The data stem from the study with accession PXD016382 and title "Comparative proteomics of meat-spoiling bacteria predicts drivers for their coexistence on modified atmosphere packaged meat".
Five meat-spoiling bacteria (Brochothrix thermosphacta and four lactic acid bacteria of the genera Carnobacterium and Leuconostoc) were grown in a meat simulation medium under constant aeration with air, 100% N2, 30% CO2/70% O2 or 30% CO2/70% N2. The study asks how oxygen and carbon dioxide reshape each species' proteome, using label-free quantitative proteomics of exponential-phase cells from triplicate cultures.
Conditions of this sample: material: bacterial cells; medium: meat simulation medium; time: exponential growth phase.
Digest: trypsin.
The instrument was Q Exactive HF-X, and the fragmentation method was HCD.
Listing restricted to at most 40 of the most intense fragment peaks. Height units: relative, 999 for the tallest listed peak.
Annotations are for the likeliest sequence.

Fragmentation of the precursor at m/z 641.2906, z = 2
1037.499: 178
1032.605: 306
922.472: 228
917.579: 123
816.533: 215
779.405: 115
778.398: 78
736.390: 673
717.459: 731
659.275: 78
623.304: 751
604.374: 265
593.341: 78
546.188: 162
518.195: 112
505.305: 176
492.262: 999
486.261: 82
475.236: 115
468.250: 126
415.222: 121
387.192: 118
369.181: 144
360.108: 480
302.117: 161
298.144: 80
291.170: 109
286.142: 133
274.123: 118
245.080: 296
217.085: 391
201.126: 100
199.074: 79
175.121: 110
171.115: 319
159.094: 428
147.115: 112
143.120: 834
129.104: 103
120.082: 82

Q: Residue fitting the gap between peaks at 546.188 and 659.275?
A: A difference of 113.087 is observed; it matches leucine or isoleucine (L/I), residue mass 113.084.

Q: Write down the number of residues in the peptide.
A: 10 amino acid residues.

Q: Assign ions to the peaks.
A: y1 +R at 175.121 | y4 +PGY at 492.262 | y5 +M at 623.304 | y6 +L at 736.390 | y7 +W at 922.472 | y8 +D at 1037.499 | b2 +DE at 245.080 | b3 +D at 360.108 | b4 +W at 546.188 | b5 +L at 659.275 | y4-NH3 at 475.236 | a2 at 217.085 | a4 at 518.195 | internal-DW-CO at 274.123 | internal-DW at 302.117 | immonium W at 159.094

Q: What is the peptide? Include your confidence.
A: DEDWLMPGYR - 99%